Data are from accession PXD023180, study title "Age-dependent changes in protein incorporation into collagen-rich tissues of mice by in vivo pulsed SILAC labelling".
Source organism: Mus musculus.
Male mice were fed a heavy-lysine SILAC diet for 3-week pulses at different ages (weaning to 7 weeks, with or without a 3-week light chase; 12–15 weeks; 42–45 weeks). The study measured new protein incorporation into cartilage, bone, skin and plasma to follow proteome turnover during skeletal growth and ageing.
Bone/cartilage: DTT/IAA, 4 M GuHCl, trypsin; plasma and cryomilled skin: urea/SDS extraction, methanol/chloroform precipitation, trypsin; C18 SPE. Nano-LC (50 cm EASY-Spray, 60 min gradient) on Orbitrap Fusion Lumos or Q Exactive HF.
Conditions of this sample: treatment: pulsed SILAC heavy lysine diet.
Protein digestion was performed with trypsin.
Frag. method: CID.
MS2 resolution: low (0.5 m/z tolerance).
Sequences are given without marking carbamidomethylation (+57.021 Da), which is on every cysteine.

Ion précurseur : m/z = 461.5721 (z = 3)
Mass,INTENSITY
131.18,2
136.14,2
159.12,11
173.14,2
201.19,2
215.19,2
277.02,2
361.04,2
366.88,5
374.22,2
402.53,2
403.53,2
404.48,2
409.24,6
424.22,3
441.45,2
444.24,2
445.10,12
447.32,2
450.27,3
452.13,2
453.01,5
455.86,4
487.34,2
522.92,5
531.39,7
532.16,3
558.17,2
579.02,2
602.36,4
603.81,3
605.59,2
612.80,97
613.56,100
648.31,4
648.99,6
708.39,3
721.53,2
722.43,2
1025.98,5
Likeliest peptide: SAYQEAMDISK[Label:13C(6)]K[Label:13C(6)] (prob. 99%)
Modified residues: a heavy SILAC label on K11 and a heavy SILAC label on K12 | Elemental formula: C46[13C]12H95N15O21S | Theoretical neutral mass: 1381.6950 Da | Precursor mass error: -0.4 ppm | Matched intensity: 40% | Source protein: 14-3-3 protein sigma (Sfn, O70456) | Position in protein: 149-160 | Neutral mass: 1381.694 Da
Peak labels: b2 159.12, b4 450.27, precursor-18^3 455.86, y4 487.34, y9^2 531.39, y5 602.36, y10^2 612.80, y11^2 648.31